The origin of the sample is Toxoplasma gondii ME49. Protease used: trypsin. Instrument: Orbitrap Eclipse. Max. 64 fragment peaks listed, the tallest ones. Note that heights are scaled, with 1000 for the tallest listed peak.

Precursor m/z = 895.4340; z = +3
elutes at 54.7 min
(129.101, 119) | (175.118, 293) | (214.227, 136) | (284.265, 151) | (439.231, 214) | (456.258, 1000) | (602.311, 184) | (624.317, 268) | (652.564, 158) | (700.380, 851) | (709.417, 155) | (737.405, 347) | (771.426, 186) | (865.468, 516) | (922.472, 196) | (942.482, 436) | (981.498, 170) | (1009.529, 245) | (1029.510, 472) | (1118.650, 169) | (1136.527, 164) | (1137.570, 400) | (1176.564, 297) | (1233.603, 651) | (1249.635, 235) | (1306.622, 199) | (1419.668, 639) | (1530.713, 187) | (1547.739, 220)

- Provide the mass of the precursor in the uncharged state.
  Mass (neutral) 2683.280 Da, computed as (m/z − 1.00728) × 3.

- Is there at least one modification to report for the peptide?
  None.

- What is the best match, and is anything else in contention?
  * RPGANAGLQGSQQGEGFSGNAPFPPSR - 99%

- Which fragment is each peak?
  175.118 -> y1, 439.231 -> y4-17, 456.258 -> y4, 624.317 -> b7, 700.380 -> y6, 709.417 -> a8, 737.405 -> b8, 771.426 -> y7, 865.468 -> b9, 922.472 -> b10, 942.482 -> y9, 1009.529 -> b11, 1029.510 -> y10, 1137.570 -> b12, 1176.564 -> y11, 1233.603 -> y12, 1419.668 -> y14, 1530.713 -> y15-17, 1547.739 -> y15

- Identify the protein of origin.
  RRM domain-containing protein (TGME49_206670, S8F8N1), residues 1209 to 1235.

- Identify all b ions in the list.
  b7, b8, b9, b10, b11 and b12.

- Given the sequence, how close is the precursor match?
  Expected m/z 895.4357; deviation -1.8 ppm.

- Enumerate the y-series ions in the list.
  y1, y4, y6, y7, y9, y10, y11, y12, y14 and y15.